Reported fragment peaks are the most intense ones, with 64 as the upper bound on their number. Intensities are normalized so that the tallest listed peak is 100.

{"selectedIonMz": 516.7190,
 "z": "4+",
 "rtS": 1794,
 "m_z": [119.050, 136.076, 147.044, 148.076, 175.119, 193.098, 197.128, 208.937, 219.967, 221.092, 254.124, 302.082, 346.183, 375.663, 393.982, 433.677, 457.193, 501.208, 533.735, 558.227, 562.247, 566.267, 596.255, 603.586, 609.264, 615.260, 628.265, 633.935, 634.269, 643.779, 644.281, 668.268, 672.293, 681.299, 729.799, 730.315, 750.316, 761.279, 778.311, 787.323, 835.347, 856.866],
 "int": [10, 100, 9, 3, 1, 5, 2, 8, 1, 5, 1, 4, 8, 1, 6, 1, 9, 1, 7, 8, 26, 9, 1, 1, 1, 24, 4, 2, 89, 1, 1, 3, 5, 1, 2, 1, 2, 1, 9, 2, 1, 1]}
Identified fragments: 175.119 y1; 346.183 y4; 566.267 y6; 681.299 y7; 533.735 y11 2+; 562.247 y12 2+; 643.779 y13 2+; 672.293 y14 2+; 729.799 y15 2+; 787.323 y16 2+; 596.255 y18 3+; 615.260 y19 3+; 634.269 y20 3+; 221.092 b2; 778.311 b8; 761.279 b8-NH3; 193.098 a2; 750.316 a8; 136.076 imm(Y); 644.281 y13 2+ isotope
Candidate: YGGGRDDGYGGGRDDGYGGGR
Probability correct: 99%
Chemical formula: C83H118N30O33; Calculated monoisotopic mass: 2062.8478 Da; Mass error: -0.4 ppm; Intensity explained: 79%; Bond coverage: 13 of 20; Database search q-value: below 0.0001; Precursor neutral mass: 2062.847 Da; Order taken from the database: G4-R5, G11-D14, G16-Y17

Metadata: The biological material was derived from Arabidopsis thaliana. Protease for the digest: trypsin. Run on Q Exactive HF, fragmented with HCD.